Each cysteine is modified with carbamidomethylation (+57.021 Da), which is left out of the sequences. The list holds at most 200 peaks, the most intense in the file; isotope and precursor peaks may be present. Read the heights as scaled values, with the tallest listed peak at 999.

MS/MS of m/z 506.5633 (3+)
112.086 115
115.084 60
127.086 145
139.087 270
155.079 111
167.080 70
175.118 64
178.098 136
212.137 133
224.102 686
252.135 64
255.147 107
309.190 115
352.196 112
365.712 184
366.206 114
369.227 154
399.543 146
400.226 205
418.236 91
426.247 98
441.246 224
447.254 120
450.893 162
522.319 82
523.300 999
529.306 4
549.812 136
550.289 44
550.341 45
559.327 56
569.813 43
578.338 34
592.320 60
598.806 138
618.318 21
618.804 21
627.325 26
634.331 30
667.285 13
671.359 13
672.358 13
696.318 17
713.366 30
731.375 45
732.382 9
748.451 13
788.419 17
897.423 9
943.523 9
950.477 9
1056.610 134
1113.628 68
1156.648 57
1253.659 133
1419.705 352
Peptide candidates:
1. S(ph)PGPPRRS(ph)PGPPR | 99%
Intensity explained: 52% | Backbone bonds with an ion: 7 of 12
Annotated peaks: 112.086 -> imm R-17, 167.080 -> b2-98, 175.118 -> y1, 224.102 -> b3-98, 252.135 -> PGP internal, 255.147 -> y2-17, 352.196 -> y3-17, 365.712 -> b7-98^2, 369.227 -> y3, 399.543 -> y10^3, 426.247 -> y4, 523.300 -> y5, 549.812 -> y10-98^2, 550.289 -> y9^2, 578.338 -> y11-98^2, 592.320 -> y6-98, 598.806 -> y10^2, 618.318 -> y11-18^2, 618.804 -> y11-17^2, 627.325 -> y11^2, 897.423 -> b8-98

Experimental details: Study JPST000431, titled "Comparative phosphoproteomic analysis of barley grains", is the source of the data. Experimental condition: organism: Hordeum vulgare; material: seed embryo; extract: phosphopeptide enrichment (HAMMOC). The protease here was trypsin. For these measurements the instrument was TripleTOF 5600.